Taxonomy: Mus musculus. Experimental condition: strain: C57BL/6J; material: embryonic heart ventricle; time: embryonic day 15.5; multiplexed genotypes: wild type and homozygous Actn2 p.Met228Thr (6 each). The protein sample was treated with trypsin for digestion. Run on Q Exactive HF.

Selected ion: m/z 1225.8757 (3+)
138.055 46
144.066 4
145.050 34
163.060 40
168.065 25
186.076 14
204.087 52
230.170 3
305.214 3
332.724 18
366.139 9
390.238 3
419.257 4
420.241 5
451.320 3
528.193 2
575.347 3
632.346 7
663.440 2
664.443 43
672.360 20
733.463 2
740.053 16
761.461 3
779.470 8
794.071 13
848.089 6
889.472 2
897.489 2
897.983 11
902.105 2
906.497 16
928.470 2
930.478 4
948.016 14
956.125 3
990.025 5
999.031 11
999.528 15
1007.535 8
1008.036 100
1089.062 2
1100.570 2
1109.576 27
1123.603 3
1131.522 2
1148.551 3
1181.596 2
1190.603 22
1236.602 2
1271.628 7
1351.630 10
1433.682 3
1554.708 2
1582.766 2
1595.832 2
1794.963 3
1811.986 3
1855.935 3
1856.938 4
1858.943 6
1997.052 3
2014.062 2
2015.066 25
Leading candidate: no peptide assigned
Neutral mass: 3674.605 Da